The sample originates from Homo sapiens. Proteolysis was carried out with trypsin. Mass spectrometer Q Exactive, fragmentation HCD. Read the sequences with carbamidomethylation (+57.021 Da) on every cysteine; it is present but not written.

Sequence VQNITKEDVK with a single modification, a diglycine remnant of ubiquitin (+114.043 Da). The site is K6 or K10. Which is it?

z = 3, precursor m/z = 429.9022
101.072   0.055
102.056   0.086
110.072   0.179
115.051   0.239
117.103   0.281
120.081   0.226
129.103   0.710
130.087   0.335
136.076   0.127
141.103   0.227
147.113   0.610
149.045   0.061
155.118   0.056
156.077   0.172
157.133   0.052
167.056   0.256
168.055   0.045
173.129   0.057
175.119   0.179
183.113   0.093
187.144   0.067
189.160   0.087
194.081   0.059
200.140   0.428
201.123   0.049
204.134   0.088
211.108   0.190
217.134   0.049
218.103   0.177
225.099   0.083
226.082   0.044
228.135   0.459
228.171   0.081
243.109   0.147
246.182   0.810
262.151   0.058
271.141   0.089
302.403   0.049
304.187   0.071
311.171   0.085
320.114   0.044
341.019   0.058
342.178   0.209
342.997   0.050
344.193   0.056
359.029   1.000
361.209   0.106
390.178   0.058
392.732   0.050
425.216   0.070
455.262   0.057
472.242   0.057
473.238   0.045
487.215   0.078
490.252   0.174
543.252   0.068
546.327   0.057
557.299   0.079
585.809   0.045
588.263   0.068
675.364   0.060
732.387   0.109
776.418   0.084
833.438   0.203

Judged by y1+ at 147.113, y2+ at 246.182 and y4+ at 490.252, the fit is to K6 and not to K10. The location is K6: VQNITK(gg)EDVK.

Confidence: 0.99
Peaks accounted for: imm. Q 101.072, imm. E 102.056, y1-H2O+ 129.103, y1-NH3+ 130.087, y1+ 147.113, a2+ 200.140, b2-NH3+ 211.108, b2+ 228.135, y2-H2O+ 228.171, y2+ 246.182, b3+ 342.178, y3+ 361.209, b4+ 455.262, y4-H2O+ 472.242, int TK(gg)E 473.238, int K(gg)ED 487.215, y4+ 490.252, y9-H2O++ 585.809, int TK(gg)ED 588.263, y5+ 732.387, y6+ 833.438